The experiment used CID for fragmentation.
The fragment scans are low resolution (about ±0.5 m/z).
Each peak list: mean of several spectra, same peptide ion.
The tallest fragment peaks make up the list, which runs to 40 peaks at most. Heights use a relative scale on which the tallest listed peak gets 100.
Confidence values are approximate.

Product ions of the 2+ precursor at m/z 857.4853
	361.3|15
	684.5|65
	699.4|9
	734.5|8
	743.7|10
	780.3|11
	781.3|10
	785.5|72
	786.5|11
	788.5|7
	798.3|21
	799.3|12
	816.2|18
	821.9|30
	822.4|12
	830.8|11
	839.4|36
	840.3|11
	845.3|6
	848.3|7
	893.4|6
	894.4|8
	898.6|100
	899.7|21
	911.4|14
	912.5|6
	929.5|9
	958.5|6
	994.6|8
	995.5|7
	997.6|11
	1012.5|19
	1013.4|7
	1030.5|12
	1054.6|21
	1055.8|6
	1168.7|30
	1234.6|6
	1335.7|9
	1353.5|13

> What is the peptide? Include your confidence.
1. EVSTENGVLTPLITIK: very high

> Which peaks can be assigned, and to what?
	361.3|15 y3
	684.5|65 y6
	699.4|9 b7-H2O
	734.5|8 y14-H2O(2+)
	743.7|10 y14(2+)
	780.3|11 unassigned
	781.3|10 unassigned
	785.5|72 y7
	786.5|11 y7+i
	788.5|7 a8
	798.3|21 b8-H2O
	799.3|12 unassigned
	816.2|18 b8
	821.9|30 unassigned
	822.4|12 unassigned
	830.8|11 unassigned
	839.4|36 unassigned
	840.3|11 unassigned
	845.3|6 unassigned
	848.3|7 p-H2O(2+)
	893.4|6 unassigned
	894.4|8 unassigned
	898.6|100 y8
	899.7|21 y8+i
	911.4|14 b9-H2O
	912.5|6 unassigned
	929.5|9 b9
	958.5|6 unassigned
	994.6|8 unassigned
	995.5|7 unassigned
	997.6|11 y9
	1012.5|19 b10-H2O
	1013.4|7 unassigned
	1030.5|12 b10
	1054.6|21 y10
	1055.8|6 unassigned
	1168.7|30 y11
	1234.6|6 unassigned
	1335.7|9 b13-H2O
	1353.5|13 b13

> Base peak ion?
Assignment for m/z 898.6: y8, i.e. the last 8 residues (LTPLITIK), charge 1+.

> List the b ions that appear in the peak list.
b8, b9, b10 and b13.